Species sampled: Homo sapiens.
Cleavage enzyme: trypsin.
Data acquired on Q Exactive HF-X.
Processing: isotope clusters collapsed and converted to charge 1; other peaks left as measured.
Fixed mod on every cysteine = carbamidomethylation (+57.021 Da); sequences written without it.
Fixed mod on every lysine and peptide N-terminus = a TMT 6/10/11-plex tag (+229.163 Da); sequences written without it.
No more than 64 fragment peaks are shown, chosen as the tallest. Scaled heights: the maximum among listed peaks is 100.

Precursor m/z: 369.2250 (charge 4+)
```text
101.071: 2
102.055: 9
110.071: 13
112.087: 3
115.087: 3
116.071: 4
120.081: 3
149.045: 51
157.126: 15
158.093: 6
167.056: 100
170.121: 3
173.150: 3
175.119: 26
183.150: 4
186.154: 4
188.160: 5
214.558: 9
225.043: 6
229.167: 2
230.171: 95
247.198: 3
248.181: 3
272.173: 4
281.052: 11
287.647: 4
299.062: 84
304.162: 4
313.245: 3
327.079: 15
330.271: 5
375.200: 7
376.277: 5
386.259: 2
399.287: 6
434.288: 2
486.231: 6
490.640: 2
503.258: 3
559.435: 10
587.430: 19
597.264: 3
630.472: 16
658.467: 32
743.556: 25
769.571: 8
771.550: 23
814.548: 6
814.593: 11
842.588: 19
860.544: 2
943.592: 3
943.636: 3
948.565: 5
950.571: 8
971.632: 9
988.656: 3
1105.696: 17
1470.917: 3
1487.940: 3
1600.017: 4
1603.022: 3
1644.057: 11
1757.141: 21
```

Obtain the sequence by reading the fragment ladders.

The precursor sits at m/z 369.2250 with charge 4+, so the neutral mass is 1472.871 Da.

y ladder as read from the C-terminus, with water plus a proton (19.018) as the base:
y1 175.119: +156.101 = R
y2 304.162: +129.043 = E
y3 375.200: +71.038 = A
y4 503.258: +128.058 = Q
Interval from the last y ion to the full peptide (MH+): 970.62 = unidentified residues

b ions, from the N-terminus, starting at a proton (1.007):
b2 658.467: +657.460 = a gap, perhaps A + K(+229.16), after taking off the terminal +229.16
b3 771.550: +113.083 = L/I
b4 842.588: +71.038 = A
b5 971.632: +129.044 = E

Putting the steps together: [657.460 Da]LAEQAER. This is not a full sequence. L stands for leucine or isoleucine, which have the same mass.

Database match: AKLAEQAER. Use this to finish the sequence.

657.460 = [TMT6plex]-AK[TMT6plex] (calculated 657.458)
Whole peptide: calculated 1472.872 Da, measured 1472.871.

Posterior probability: 0.99
Assigned peaks: [(101.07, "imm Q"), (102.06, "imm E"), (112.09, "imm R-NH3"), (158.09, "y1-NH3+"), (175.12, "y1+"), (230.17, "intact tag"), (304.16, "y2+"), (375.20, "y3+"), (486.23, "y4-NH3+"), (503.26, "y4+"), (630.47, "a2+"), (658.47, "b2+"), (743.56, "a3+"), (771.55, "b3+"), (814.59, "a4+"), (842.59, "b4+"), (943.64, "a5+"), (971.63, "b5+")]